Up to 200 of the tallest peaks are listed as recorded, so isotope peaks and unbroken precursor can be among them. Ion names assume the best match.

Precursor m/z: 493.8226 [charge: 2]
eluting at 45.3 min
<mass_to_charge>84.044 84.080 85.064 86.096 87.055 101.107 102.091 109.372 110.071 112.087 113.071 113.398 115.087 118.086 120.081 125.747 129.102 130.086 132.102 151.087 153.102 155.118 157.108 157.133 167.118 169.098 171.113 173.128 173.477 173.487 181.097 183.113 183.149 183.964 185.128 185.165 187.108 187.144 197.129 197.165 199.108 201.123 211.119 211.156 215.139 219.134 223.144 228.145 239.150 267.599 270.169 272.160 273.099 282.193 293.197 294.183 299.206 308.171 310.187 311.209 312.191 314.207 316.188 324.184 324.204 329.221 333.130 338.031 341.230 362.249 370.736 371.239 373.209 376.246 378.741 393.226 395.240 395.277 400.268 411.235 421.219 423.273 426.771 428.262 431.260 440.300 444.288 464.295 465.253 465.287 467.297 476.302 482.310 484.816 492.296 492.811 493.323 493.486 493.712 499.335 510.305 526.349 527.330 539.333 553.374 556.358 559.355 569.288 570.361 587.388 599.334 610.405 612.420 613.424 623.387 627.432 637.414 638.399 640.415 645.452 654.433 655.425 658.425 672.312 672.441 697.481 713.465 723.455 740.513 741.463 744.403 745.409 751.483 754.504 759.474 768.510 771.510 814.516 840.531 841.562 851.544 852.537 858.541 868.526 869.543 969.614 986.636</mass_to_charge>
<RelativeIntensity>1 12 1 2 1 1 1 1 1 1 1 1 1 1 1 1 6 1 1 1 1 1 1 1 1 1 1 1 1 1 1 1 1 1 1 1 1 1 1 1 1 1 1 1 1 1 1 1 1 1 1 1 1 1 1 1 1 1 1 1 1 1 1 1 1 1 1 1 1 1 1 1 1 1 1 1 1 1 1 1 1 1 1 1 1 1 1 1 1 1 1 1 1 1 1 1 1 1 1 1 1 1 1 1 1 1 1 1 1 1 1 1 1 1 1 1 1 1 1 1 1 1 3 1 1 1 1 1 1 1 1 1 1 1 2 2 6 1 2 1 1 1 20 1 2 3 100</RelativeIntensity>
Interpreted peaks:
118.086,y1
219.134,y2
587.388,y5
658.425,y6
771.510,y7
858.541,y8
329.221,b3
556.358,b5
655.425,b6
768.510,b7
201.123,y2-H2O
314.207,y3-H2O
570.361,y5-NH3
640.415,y6-H2O
840.531,y8-H2O
199.108,b2-NH3
311.209,b3-H2O
312.191,b3-NH3
539.333,b5-NH3
270.169,b5-NH3 2+
637.414,b6-H2O
638.399,b6-NH3
751.483,b7-NH3
376.246,b7-NH3 2+
851.544,b8-H2O
426.771,b8-NH3 2+
101.107,a1
627.432,a6
740.513,a7
484.816,precursor-H2O 2+
986.636,precursor
272.160,internal-SIA
341.230,internal-IAR
428.262,internal-SIAR
440.300,internal-IARV
84.080,Imm-K-NH3
86.096,Imm-L/I
112.087,Imm-R-NH3
First choice: KSIARVLTV (confidence 99%)
Mods: none
Intensity explained: 82%
Source protein: Large ribosomal subunit protein uL29 (RPL35, P42766)
Position in protein: 52-60

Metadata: Taxon: Homo sapiens. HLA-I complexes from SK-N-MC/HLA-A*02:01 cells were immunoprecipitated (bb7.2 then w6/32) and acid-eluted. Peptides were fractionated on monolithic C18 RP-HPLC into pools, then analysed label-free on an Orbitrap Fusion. The sample: run type: fraction series; strain: SK-N-MC expressing HLA-A*02:01; material: cells; health: Ewing sarcoma; treatment: untreated; extract: HLA class I peptides (bb7.2 immunoprecipitation); fraction: 9. The analysis was done without digesting the sample with a protease. The spectra were recorded on Orbitrap Fusion.